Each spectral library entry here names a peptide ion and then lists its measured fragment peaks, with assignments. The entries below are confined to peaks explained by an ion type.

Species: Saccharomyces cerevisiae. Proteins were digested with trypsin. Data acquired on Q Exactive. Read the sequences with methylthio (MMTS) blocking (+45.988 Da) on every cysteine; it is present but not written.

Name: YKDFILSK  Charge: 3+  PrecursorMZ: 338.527
[84.08,31] = Imm-K-NH3
[86.10,100] = Imm-L/I
[101.11,2] = Imm-K
[120.08,28] = Imm-F
[129.10,23] = y1-H2O
[130.09,11] = y1-NH3
[136.08,19] = Imm-Y
[147.11,20] = y1
[173.13,3] = internal LS-CO
[201.12,3] = internal LS
[216.13,7] = y2-H2O
[234.14,29] = y2
[235.11,3] = internal DF-CO
[244.13,2] = internal KD
[263.10,2] = internal DF
[292.17,4] = b2
[347.23,23] = y3
[389.18,2] = b3-H2O
[390.17,3] = b3-NH3
[407.19,4] = b3
[526.27,2] = a4
[554.26,5] = b4
Confidence: secure

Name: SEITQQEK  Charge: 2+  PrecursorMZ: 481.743
[74.06,12] = Imm-T
[84.05,32] = Imm-E-H2O
[84.08,30] = Imm-K-NH3
[86.10,100] = Imm-L/I
[102.05,45] = Imm-E
[129.10,67] = y1-H2O
[130.09,21] = y1-NH3
[147.11,34] = y1
[189.09,67] = a2
[217.08,66] = b2
[276.16,8] = y2
[317.17,10] = y5++
[515.25,13] = y4-NH3
[633.32,71] = y5
[746.40,35] = y6
Confidence: probable

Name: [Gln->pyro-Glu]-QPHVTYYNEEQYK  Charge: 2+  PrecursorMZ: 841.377
[129.10,12] = y1-H2O
[130.09,17] = y1-NH3
[136.08,13] = Imm-Y
[147.11,20] = y1
[209.14,16] = internal HV-CO
[237.13,14] = internal HV
[310.18,19] = y2
[346.15,63] = b3
[417.22,71] = a4
[445.22,28] = b4
[546.26,27] = b5
[567.27,18] = y4
[691.32,18] = b6-H2O
[709.33,17] = b6
[1136.48,21] = y8
[1237.53,100] = y9
Confidence: secure

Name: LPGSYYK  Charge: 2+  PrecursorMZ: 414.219
[60.05,6] = Imm-S
[70.07,52] = Imm-P
[84.08,47] = Imm-K-NH3
[86.10,100] = Imm-L/I
[101.11,4] = Imm-K
[129.10,63] = y1-H2O
[130.09,17] = y1-NH3
[136.08,39] = Imm-Y
[147.11,29] = y1
[183.15,5] = a2
[310.18,7] = y2
[357.68,28] = y6++
[405.17,5] = internal PGSY
[617.29,13] = y5
[714.35,9] = y6
Confidence: probable

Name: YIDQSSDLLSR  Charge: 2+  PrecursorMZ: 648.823
[101.07,7] = Imm-Q
[136.08,97] = Imm-Y
[173.13,5] = internal LS-CO
[175.12,15] = y1
[201.12,6] = internal LS
[229.12,4] = internal ID
[244.09,19] = internal DQ
[245.13,4] = y2-NH3
[249.16,97] = a2
[262.15,8] = y2
[277.15,21] = b2
[392.18,4] = b3
[488.32,19] = y4
[690.38,24] = y6
[777.41,32] = y7
[888.44,8] = y8-NH3
[905.47,25] = y8
[1020.49,100] = y9
Confidence: secure